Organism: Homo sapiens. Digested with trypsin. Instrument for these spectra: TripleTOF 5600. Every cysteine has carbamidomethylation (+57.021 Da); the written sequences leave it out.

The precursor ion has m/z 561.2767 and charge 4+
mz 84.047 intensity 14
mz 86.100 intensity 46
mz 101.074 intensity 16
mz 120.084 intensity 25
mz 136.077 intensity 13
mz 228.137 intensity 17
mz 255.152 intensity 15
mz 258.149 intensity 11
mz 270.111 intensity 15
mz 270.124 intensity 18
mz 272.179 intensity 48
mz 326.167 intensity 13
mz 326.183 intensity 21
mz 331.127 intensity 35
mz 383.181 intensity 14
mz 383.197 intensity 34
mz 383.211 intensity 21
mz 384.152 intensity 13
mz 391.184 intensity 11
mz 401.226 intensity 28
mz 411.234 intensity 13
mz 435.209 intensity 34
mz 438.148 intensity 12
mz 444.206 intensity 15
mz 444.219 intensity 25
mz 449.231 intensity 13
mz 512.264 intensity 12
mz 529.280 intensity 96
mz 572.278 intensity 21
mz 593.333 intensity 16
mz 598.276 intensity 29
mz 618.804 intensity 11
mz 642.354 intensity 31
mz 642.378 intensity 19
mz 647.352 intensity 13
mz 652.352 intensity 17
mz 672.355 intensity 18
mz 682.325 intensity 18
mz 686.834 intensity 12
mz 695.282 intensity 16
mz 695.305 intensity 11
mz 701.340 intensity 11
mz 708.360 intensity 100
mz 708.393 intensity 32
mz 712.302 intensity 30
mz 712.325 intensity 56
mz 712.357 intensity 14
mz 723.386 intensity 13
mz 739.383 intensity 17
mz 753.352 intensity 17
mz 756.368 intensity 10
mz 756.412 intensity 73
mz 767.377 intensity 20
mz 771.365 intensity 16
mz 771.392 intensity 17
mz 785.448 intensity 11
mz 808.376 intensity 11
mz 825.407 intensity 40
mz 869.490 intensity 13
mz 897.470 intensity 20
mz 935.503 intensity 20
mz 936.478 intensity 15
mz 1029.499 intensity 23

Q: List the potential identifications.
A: SDQLQQAVQSQGFINYCQK (0.99)

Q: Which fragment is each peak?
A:
- y5, 712.325
- imm(L/I), 86.100
- y6, 825.407
- b3, 331.127
- y3, 435.209
- y4, 598.276
- imm(F), 120.084
- b4, 444.219
- y8, 1029.499
- b5, 572.278
- b6-H2O, 682.325
- b7-H2O, 753.352
- imm(Q), 101.074
- b7, 771.365
- y5-NH3, 695.282
- imm(Q-NH3), 84.047
- imm(Y), 136.077
- internal-NYC, 438.148
- y11²⁺, 686.834
- y6-NH3, 808.376
- y2-NH3, 258.149

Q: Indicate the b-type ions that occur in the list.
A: b3, b4, b5 and b7.

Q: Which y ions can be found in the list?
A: y3, y4, y5, y6, y8 and y11.

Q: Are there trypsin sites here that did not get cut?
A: Count: 0.

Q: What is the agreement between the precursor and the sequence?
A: The theoretical m/z is 561.2694, which gives an error of +13.0 ppm.